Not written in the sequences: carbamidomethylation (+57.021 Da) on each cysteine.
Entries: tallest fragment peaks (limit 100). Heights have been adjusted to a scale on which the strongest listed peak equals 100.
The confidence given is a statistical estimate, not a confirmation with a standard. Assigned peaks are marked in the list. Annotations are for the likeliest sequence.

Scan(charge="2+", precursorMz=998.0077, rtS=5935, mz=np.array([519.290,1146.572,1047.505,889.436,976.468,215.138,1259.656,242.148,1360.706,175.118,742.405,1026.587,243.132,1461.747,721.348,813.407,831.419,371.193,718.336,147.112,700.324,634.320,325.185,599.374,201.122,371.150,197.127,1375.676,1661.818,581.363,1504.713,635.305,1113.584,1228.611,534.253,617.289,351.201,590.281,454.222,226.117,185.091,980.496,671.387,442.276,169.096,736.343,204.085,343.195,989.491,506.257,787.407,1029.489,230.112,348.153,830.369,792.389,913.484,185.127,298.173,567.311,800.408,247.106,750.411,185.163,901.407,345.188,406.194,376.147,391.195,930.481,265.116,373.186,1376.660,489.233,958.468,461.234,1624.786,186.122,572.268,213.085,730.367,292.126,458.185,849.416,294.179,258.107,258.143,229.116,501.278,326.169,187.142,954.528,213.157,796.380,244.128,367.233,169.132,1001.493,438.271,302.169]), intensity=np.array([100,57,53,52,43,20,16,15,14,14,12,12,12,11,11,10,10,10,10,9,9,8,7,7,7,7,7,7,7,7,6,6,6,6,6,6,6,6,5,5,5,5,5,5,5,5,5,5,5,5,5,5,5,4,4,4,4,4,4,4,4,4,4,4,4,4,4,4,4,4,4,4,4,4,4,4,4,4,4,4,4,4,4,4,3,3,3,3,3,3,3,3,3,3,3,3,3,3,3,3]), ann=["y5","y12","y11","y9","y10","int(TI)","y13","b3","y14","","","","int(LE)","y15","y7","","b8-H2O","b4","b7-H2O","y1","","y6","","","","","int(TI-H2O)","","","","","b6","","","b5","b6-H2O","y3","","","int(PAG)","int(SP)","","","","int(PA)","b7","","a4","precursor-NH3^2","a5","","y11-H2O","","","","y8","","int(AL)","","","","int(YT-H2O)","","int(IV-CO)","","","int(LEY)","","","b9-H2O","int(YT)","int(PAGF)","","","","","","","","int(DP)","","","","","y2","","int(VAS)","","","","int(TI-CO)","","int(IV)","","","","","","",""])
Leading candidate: GALEYTTIVASPASDPAGFK
Est. probability: 0.99
Mods: none
Monoisotopic mass: 1993.9997 Da
Error: +0.6 ppm
Intensity explained: 66%
Backbone bonds with an ion: 16 of 19
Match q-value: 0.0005
Measured neutral mass: 1994.001 Da
Stretches of unproven order: G1-L3, P16-A17

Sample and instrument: For digestion, trypsin was used. Instrument used: Q Exactive Plus. Fragmentation used: HCD.